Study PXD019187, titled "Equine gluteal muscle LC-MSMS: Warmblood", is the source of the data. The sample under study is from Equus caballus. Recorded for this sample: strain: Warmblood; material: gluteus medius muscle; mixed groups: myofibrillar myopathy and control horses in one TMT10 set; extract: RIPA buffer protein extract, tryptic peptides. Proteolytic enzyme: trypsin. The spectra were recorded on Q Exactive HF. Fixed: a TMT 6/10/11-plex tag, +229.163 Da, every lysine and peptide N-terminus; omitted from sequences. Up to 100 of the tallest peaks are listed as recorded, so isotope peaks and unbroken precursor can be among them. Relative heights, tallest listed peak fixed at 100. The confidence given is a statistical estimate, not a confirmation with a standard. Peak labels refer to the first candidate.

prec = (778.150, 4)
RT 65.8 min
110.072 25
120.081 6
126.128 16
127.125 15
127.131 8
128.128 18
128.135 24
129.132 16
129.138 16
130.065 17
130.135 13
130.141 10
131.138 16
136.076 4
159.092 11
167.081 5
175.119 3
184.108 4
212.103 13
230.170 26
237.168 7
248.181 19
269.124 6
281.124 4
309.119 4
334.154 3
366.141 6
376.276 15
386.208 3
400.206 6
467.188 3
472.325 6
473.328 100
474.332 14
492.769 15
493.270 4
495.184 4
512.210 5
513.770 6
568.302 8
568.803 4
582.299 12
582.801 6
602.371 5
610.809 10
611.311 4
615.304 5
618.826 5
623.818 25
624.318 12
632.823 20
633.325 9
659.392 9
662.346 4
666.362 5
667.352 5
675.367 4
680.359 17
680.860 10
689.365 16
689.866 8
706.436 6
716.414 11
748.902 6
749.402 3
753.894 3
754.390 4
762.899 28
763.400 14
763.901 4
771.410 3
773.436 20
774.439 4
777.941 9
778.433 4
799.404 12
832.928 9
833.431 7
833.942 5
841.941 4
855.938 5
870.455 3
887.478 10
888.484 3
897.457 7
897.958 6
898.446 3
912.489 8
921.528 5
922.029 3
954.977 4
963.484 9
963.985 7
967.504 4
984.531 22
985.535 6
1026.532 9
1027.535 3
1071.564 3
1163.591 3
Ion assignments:
mz,ion
110.07,H immonium
120.08,F immonium
126.13,reporter ion
127.13,reporter ion
127.13,reporter ion
128.13,reporter ion
128.14,reporter ion
129.13,reporter ion
129.14,reporter ion
130.14,reporter ion
130.14,reporter ion
131.14,reporter ion
159.09,W immonium
184.11,int. PN-CO
212.10,int. PN
230.17,cleaved tag
237.17,y2++
269.12,int. PNG
334.15,int. FW
376.28,y1+
400.21,b6++
473.33,y2+
474.33,y2+ iso1
492.77,y8++
493.27,y8++ iso1
512.21,int. PNGGGE
513.77,b8++
582.30,b9++
582.80,b9++ iso1
602.37,y3+
623.82,b10-H2O++
624.32,b10-H2O++ iso1
632.82,b10++
633.33,b10++ iso1
659.39,y4+
662.35,b5+
680.36,b16+++
689.37,b11++
689.87,b11++ iso1
716.41,y5+
753.89,b12-H2O++
754.39,b12-NH3++
762.90,b12++
763.40,b12++ iso1
763.90,b12++ iso2
771.41,a6+
773.44,y6+
774.44,y6+ iso1
799.40,b6+
855.94,b13++
870.46,y7-NH3+
887.48,y7+
888.48,y7+ iso1
897.46,b14-H2O++
897.96,b14-H2O++ iso1
898.45,b14-H2O++ iso2
912.49,b7+
954.98,b15-NH3++
963.48,b15++
963.99,b15++ iso1
967.50,y8-NH3+
984.53,y8+
985.54,y8+ iso1
1026.53,b8+
1027.54,b8+ iso1
1071.56,y9+
1163.59,b9+
Likeliest peptide: FNGGGHINHTIFWTNLSPNGGGEPK
Confidence: 99%
Monoisotopic mass: 3108.5935 Da | Matched intensity: 80% | Backbone bonds with an ion: 19 of 24 | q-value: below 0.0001